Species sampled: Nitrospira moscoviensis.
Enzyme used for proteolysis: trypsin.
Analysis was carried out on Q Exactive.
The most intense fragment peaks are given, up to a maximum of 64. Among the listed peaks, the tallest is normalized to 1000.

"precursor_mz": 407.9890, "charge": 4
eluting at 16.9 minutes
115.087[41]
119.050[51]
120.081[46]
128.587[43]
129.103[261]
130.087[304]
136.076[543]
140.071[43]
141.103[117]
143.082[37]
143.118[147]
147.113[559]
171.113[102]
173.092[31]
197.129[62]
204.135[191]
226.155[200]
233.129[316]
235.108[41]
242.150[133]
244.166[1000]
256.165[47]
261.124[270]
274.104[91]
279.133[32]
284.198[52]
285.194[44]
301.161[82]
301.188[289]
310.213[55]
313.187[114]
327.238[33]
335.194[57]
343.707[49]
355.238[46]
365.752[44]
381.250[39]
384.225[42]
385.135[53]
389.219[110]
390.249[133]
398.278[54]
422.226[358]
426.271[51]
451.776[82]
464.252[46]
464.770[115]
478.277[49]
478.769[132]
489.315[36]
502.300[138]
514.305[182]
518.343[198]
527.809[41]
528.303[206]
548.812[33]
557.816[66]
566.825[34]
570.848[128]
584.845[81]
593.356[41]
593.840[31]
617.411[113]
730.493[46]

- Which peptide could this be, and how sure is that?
  #1 LGLAAAETGDLVKSRK (near certain, 99%)

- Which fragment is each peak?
  - y1-H2O, 129.103
- y1-NH3, 130.087
- a2, 143.118
- y1, 147.113
- b2, 171.113
- int GLA, 242.150
- int LAA, 256.165
- int TGD, 274.104
- b3, 284.198
- int GLAA, 313.187
- a4, 327.238
- b4, 355.238
- y6^2+, 365.752
- y3, 390.249
- a5, 398.278
- b5, 426.271
- y8^2+, 451.776
- y9^2+, 502.300
- y4, 518.343
- y10-H2O^2+, 557.816
- y10^2+, 566.825
- y5, 617.411
- y6, 730.493